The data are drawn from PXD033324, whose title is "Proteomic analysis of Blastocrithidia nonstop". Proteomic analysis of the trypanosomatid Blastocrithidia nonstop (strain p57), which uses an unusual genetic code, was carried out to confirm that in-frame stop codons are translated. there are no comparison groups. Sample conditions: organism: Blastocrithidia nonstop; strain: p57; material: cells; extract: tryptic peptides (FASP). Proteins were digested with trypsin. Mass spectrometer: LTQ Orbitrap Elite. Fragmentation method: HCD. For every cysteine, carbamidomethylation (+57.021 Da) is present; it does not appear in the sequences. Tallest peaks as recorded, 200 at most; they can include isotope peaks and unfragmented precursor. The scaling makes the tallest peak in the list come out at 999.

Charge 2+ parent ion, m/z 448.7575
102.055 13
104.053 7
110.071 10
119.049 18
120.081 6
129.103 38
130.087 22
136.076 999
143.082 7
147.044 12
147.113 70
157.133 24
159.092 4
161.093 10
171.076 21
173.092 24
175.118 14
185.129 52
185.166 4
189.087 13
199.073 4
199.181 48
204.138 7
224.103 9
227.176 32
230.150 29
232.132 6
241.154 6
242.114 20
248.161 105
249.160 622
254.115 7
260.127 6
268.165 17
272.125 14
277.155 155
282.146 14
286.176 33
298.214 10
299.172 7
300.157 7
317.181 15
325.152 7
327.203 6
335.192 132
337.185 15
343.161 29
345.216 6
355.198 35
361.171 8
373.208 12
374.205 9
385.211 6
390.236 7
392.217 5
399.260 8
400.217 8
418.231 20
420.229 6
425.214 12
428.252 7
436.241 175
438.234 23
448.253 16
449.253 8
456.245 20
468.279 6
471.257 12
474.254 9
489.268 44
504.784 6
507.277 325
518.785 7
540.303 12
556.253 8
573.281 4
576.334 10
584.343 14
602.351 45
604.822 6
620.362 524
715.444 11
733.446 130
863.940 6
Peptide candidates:
  YIIATSTK [0.99]
Modified residues: none; Calculated mass: 895.5015 Da; Precursor error: -1.2 ppm; Precursor neutral mass: 895.500 Da; Stretches of unproven order: none
Explained peaks: 129.10 is y1-H2O, 130.09 is y1-NH3, 136.08 is imm Y, 147.11 is y1, 157.13 is IA-CO internal, 161.09 is TS-CO internal, 171.08 is TS-H2O internal, 173.09 is AT internal, 185.13 is IA internal, 189.09 is TS internal, 199.18 is II-CO internal, 227.18 is II internal, 230.15 is y2-H2O, 242.11 is ATS-H2O internal, 248.16 is y2, 249.16 is a2, 260.13 is ATS internal, 268.17 is IAT-H2O internal, 277.16 is b2, 286.18 is IAT internal, 298.21 is IIA internal, 317.18 is y3-H2O, 335.19 is y3, 361.17 is ATST internal, 373.21 is IATS internal, 390.24 is b3, 399.26 is IIAT internal, 418.23 is y4-H2O, 436.24 is y4, 489.27 is y5-H2O, 507.28 is y5, 602.35 is y6-H2O, 620.36 is y6, 733.45 is y7